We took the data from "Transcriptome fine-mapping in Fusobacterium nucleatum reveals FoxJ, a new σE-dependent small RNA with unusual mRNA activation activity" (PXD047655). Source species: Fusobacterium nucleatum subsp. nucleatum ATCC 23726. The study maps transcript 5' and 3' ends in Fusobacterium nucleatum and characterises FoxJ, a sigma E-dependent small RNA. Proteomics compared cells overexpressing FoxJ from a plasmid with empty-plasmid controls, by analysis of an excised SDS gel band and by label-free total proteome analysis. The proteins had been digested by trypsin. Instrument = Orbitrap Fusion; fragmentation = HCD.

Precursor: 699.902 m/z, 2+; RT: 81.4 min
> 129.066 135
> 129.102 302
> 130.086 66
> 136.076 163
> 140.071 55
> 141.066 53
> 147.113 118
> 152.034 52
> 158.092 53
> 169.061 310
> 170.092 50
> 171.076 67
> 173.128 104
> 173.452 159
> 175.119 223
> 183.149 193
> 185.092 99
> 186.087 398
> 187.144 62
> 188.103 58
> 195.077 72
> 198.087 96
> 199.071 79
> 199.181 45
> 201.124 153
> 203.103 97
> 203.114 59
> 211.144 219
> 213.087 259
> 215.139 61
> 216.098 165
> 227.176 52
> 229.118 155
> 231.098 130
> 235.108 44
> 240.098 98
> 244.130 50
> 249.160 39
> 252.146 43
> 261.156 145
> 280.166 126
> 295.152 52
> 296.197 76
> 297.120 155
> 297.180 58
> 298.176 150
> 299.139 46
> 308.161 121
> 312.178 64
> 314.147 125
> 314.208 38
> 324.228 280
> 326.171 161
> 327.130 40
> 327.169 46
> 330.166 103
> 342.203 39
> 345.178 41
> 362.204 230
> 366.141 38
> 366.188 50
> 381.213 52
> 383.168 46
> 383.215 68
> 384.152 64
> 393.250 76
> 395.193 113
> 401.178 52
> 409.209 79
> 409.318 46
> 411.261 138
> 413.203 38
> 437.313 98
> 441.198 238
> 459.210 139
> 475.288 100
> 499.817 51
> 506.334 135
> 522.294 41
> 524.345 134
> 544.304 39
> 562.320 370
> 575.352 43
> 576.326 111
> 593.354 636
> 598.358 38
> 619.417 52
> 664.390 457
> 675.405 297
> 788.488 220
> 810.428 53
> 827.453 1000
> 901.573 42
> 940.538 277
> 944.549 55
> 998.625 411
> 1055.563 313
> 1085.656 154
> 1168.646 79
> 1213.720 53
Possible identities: {"GQQSPIIISITNK": 0.99}
PTMs: none | Monoisotopic mass: 1397.7878 Da | Matched intensity: 38% | Source protein: Nitroreductase family protein (HMPREF0397_0536, D5RBF1) | Order not fixed by the main ion series: G1-Q2
Explained peaks: 147.113 is y1; 261.156 is y2; 362.204 is y3; 475.288 is y4; 562.320 is y5; 675.405 is y6; 788.488 is y7; 901.573 is y8; 998.625 is y9; 499.817 is y9 2+; 1085.656 is y10; 1213.720 is y11; 186.087 is b2; 314.147 is b3; 401.178 is b4; 129.102 is y1-H2O; 130.086 is y1-NH3; 244.130 is y2-NH3; 345.178 is y3-NH3; 544.304 is y5-H2O; 598.358 is y11-H2O 2+; 169.061 is b2-NH3; 297.120 is b3-NH3; 383.168 is b4-H2O; 384.152 is b4-NH3; 158.092 is a2; 280.166 is int. SPI-H2O; 296.197 is int. IIS-H2O; 298.176 is int. SPI; 314.208 is int. IIS; 324.228 is int. PII; 411.261 is int. SPII; 437.313 is int. PIII; 524.345 is int. PIIIS